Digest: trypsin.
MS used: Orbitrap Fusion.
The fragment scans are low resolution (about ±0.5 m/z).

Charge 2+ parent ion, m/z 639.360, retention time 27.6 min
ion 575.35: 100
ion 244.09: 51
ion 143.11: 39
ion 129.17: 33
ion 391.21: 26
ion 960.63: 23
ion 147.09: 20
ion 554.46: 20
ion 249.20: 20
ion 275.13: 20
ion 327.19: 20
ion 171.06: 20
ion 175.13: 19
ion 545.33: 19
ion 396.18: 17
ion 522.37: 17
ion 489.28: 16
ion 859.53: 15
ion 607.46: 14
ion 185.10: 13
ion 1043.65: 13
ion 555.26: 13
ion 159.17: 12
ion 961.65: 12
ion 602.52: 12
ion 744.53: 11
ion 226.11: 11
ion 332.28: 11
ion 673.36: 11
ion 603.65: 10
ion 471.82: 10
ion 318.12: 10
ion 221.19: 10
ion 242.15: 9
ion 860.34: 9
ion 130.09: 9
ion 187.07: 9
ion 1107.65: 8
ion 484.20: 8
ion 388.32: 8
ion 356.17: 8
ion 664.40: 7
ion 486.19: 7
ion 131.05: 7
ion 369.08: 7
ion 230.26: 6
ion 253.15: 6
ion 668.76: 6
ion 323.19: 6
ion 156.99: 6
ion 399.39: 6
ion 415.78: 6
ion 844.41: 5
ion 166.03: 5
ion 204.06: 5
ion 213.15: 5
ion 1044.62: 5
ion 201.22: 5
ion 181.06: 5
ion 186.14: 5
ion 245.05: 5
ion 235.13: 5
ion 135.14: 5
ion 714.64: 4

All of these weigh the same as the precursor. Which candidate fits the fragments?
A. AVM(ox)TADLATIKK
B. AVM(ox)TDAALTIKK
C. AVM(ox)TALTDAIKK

Candidate B.

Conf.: 99%
Fragment assignments: [(143.11, "a(2)"), (129.17, "y(1)-H2O"), (391.21, "a(4)"), (960.63, "y(9)"), (147.09, "y(1)"), (554.46, "y(10)^2"), (275.13, "y(2)"), (171.06, "b(2)"), (545.33, "y(10)-H2O^2"), (489.28, "y(4)"), (859.53, "y(8)"), (961.65, "y(9) isotope"), (602.52, "y(5)"), (744.53, "y(7)"), (673.36, "y(6)"), (318.12, "b(3)"), (860.34, "y(8) isotope"), (1107.65, "y(10)"), (388.32, "y(3)")]